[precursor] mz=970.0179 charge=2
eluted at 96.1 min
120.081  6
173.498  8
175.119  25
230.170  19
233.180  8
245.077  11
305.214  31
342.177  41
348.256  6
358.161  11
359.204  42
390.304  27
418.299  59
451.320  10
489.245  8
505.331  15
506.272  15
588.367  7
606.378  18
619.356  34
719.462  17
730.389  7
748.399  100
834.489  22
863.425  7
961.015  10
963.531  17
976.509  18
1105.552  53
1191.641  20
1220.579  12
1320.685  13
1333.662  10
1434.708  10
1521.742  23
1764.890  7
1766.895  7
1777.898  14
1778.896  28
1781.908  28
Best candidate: [TMTpro]-LSTIDELDELFPSR (0.99)
Mods: a TMTpro tag on the N-terminus | Molecular formula: C80[13C]7H140N18[15N]2O29 | Calculated mass: 1938.0271 Da | Precursor mass error: -3.0 ppm | Protein's organism: Rattus norvegicus | Residues the ladder does not order: P12-S13
Matched peaks: 175.119 [y1 +R]; 359.204 [y3 +PS]; 506.272 [y4 +F]; 619.356 [y5 +L]; 748.399 [y6 +E]; 863.425 [y7 +D]; 976.509 [y8 +L]; 1105.552 [y9 +E]; 1220.579 [y10 +D]; 1333.662 [y11 +I]; 1434.708 [y12 +T]; 1521.742 [y13 +S]; 418.299 [b1 +[TMTpro]-L]; 505.331 [b2 +S]; 606.378 [b3 +T]; 719.462 [b4 +I]; 834.489 [b5 +D]; 963.531 [b6 +E]; 1191.641 [b8 +LD]; 1320.685 [b9 +E]; 342.177 [y3-NH3]; 489.245 [y4-NH3]; 730.389 [y6-H2O]; 588.367 [b3-H2O]; 390.304 [a1]; 961.015 [precursor-H2O(2+)]; 245.077 [internal DE]; 358.161 [internal IDE]; 120.081 [imm F]; 305.214 [whole tag]

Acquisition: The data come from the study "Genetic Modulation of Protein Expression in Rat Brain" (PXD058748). Source organism: Rattus norvegicus. Experimental condition: material: whole brain. The proteins were cleaved with trypsin. Fragmentation was carried out by HCD, with Orbitrap Fusion as the instrument.